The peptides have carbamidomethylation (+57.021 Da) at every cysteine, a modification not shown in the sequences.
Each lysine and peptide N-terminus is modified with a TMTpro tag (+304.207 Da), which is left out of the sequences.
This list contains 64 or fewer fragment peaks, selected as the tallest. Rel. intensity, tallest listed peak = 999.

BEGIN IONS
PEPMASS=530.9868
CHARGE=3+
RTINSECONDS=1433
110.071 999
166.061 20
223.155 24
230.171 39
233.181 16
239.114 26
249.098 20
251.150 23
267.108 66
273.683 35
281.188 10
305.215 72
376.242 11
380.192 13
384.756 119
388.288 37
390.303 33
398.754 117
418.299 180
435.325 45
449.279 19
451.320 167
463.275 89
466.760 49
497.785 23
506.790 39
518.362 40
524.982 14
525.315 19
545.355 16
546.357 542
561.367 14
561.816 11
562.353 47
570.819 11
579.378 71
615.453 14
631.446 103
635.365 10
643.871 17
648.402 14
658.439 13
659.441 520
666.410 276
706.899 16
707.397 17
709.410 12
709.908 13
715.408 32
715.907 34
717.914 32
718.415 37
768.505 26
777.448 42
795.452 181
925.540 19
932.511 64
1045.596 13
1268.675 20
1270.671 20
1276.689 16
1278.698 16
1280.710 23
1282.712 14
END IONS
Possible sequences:
#1 LQLHESQK [0.99]
Mods: only the fixed ones; Elemental formula: C58[13C]14H121N15[15N]4O20; Precursor error: -0.0 ppm; Explained intensity: 84%; Bond coverage: 7 of 7; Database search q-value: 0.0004; Taxon: Homo sapiens; Neutral mass: 1589.939 Da
Peak identities:
mz,ion
110.071,immonium H
546.357,b2
659.441,b3
666.410,y3
795.452,y4
418.299,b1
451.320,y1
398.754,b4 2+
631.446,a3
463.275,b5 2+
305.215,cleaved tag
579.378,y2
267.108,HE internal
932.511,y5
466.760,y5 2+
562.353,y2-NH3
777.448,y4-H2O
518.362,a2
506.790,b6 2+
390.303,a1
239.114,HE-CO internal
223.155,LH-CO internal
251.150,LH internal
497.785,b6-H2O 2+
249.098,HE-H2O internal
525.315,prec-NH3 3+
925.540,b5
561.367,y2-H2O
524.982,prec-H2O 3+
648.402,y3-H2O
1045.596,y6
380.192,LHE internal
570.819,b7 2+
561.816,b7-H2O 2+

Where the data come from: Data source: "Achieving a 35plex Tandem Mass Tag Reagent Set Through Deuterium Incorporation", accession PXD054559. Taxon: Homo sapiens. For digestion, trypsin was used. Fragmentation type: HCD.